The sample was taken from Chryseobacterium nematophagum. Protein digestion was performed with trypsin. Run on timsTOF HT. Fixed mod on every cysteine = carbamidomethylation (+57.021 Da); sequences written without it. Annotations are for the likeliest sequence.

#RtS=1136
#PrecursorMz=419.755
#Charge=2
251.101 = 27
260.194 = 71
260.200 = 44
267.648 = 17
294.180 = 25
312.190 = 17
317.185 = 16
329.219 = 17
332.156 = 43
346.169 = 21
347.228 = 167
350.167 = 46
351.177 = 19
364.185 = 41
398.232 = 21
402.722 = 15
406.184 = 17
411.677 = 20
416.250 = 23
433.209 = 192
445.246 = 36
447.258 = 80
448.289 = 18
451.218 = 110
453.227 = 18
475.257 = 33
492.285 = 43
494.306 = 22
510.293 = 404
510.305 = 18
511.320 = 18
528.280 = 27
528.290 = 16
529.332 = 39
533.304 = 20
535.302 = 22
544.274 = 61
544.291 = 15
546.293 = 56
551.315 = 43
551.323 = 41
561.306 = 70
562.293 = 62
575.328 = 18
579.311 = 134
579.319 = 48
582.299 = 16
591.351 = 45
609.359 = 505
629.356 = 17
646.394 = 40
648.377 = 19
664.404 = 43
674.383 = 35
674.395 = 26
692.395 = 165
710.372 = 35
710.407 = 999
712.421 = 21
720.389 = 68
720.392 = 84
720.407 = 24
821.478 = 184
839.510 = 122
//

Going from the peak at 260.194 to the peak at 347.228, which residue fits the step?
Measured gap 87.034 versus residue mass 87.032: a match to serine (S).

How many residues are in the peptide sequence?
Residue count: 7.

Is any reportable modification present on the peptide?
No, nothing to report.

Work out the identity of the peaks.
260.194 is y2 +IK; 347.228 is y3 +S; 510.293 is y4 +Y; 609.359 is y5 +V; 710.407 is y6 +T; 329.219 is b3 +KTV; 492.285 is b4 +Y; 579.311 is b5 +S; 692.395 is b6 +I; 591.351 is y5-H2O; 312.190 is b3-NH3; 475.257 is b4-NH3; 561.306 is b5-H2O; 562.293 is b5-NH3; 674.383 is b6-H2O; 551.315 is a5; 664.404 is a6; 251.101 is int. YS; 364.185 is int. TVY; 451.218 is int. TVYS

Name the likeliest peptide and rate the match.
{"KTVYSIK": "99%"}